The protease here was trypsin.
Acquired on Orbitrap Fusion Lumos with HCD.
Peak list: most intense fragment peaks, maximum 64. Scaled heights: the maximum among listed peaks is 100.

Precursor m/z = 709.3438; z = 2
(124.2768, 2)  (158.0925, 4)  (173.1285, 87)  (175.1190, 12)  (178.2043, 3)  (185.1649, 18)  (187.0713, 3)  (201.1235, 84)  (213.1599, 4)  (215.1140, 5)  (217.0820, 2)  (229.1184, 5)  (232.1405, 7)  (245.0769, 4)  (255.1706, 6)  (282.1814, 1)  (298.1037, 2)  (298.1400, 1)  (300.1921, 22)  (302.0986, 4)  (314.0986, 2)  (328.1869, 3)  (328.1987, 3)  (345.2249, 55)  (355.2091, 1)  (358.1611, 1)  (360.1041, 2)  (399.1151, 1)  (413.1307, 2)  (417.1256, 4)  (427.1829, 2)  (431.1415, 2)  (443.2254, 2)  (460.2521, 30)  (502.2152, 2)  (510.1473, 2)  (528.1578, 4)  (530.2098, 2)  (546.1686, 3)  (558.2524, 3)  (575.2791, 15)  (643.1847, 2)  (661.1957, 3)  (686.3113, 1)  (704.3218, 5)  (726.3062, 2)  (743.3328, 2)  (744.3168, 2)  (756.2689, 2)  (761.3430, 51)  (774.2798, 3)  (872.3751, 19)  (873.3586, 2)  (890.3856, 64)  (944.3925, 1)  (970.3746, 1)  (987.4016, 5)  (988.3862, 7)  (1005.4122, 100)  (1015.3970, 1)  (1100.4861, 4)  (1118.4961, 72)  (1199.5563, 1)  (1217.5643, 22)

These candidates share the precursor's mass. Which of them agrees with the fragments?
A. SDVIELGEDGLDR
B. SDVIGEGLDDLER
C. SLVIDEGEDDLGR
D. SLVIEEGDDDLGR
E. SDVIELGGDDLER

SLVIDEGEDDLGR, candidate C. Matched b and y ion counts: 5 for A, 1 for B, 13 for C, 10 for D and 3 for E.

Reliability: confident
Assignments: 175.1190 is y1+, 232.1405 is y2+, 345.2249 is y3+, 460.2521 is y4+, 575.2791 is y5+, 704.3218 is y6+, 761.3430 is y7+, 890.3856 is y8+, 1005.4122 is y9+, 1118.4961 is y10+, 1217.5643 is y11+, 201.1235 is b2+, 300.1921 is b3+, 158.0925 is y1-NH3+, 215.1140 is y2-NH3+, 328.1987 is y3-NH3+, 443.2254 is y4-NH3+, 558.2524 is y5-NH3+, 686.3113 is y6-H2O+, 743.3328 is y7-H2O+, 744.3168 is y7-NH3+, 872.3751 is y8-H2O+, 873.3586 is y8-NH3+, 987.4016 is y9-H2O+, 988.3862 is y9-NH3+, 1100.4861 is y10-H2O+, 1199.5563 is y11-H2O+, 282.1814 is b3-H2O+, 173.1285 is a2+, 185.1649 is int LV-CO, 187.0713 is int EG, 213.1599 is int LV, 217.0820 is int DE-CO, 229.1184 is int ID, 245.0769 is int DE, 302.0986 is int DEG, 328.1869 is int VID, 358.1611 is int IDE, 360.1041 is int EDD, 417.1256 is int GEDD, 431.1415 is int DEGE